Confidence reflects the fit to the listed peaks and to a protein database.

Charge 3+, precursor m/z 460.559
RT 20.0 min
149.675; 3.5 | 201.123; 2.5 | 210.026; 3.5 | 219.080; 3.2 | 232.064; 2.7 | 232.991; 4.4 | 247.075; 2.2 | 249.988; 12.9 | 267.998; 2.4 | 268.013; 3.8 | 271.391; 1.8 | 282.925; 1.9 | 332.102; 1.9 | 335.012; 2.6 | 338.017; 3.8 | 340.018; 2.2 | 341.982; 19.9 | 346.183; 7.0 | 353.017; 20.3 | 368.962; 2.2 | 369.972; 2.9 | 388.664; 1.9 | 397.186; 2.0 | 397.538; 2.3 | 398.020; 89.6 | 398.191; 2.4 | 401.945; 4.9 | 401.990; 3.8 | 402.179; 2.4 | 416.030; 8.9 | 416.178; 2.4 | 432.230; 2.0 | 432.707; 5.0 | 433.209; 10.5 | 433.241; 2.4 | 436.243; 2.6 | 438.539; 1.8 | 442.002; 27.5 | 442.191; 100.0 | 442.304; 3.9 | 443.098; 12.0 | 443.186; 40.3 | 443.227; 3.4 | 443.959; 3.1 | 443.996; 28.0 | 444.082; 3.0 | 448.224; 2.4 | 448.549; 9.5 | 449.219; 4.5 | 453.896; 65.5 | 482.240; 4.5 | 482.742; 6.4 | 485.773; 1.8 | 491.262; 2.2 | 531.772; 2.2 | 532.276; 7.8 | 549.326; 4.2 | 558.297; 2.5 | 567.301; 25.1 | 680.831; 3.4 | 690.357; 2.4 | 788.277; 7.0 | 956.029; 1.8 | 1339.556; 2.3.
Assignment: DMYHQGVLTTSK
Estimated probability: 90%
Calculated monoisotopic mass: 1378.6551 Da | Backbone bonds with an ion: 4 of 11
Annotation: 436.243 [y4], 549.326 [y5], 485.773 [y9^2+], 567.301 [y10^2+], 247.075 [b2], 416.178 [b7^2+], 558.297 [y10-H2O^2+], 219.080 [a2]

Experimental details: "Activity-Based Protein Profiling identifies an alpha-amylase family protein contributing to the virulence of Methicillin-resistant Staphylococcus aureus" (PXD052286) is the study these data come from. The sample is from Staphylococcus aureus. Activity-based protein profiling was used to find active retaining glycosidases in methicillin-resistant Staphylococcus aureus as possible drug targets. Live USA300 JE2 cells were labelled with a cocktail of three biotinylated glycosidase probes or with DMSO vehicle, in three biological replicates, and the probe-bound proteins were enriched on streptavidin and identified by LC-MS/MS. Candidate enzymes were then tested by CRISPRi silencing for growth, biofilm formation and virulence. Experimental condition: strain: USA300 JE2; material: cells; medium: tryptic soy agar with 100 mM MgCl2; time: 24 h growth; extract: streptavidin enrichment of probe-labelled proteins. Protease: trypsin. The fragmentation method was CID, and the measurements were made on LTQ Orbitrap.